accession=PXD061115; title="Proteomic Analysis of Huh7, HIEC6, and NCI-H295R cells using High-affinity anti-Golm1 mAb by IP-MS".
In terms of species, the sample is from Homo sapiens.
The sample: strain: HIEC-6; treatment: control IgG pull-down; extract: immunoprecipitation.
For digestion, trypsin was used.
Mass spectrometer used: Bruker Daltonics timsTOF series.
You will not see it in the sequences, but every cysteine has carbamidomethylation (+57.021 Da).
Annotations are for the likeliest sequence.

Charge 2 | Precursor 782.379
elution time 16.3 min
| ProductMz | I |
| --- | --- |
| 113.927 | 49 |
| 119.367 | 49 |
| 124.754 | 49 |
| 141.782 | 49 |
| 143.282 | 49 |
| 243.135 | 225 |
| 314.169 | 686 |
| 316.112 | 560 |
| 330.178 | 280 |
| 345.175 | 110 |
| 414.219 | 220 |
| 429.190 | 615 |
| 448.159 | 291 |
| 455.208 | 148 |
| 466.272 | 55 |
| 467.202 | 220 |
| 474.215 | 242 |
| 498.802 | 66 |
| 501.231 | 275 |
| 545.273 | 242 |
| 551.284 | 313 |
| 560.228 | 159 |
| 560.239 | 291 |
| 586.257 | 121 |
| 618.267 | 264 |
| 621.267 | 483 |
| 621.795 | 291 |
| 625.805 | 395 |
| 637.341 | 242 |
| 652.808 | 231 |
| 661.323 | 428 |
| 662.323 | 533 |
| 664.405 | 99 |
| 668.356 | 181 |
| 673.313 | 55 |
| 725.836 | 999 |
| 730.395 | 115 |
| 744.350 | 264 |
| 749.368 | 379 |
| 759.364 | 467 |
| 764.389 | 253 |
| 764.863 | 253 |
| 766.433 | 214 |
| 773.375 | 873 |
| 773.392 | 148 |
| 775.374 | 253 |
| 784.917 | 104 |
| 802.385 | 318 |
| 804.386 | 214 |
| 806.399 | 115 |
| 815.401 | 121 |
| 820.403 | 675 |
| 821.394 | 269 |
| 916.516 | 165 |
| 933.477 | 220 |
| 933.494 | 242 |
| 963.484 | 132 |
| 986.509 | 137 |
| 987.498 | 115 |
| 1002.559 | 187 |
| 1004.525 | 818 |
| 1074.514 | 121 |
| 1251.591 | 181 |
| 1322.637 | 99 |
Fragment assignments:
243.135 → b2
314.169 → b3
316.112 → EAD internal
345.175 → y3-H2O
429.190 → b4
474.215 → y4-H2O
560.239 → b5
621.267 → y5
625.805 → y11²⁺
652.808 → y12-NH3²⁺
661.323 → y12²⁺
725.836 → y13²⁺
744.350 → b7
749.368 → y6
773.375 → precursor-H2O²⁺
802.385 → y7-H2O
815.401 → b8
820.403 → y7
933.494 → y8
986.509 → y9-H2O
987.498 → y9-NH3
1004.525 → y9
Best match: LEADMALAKEESEK
Confidence: almost certain, 99%
Mods: none
Elemental formula: C65H110N16O26S
Species: Homo sapiens
Stretches of unproven order: E10-K14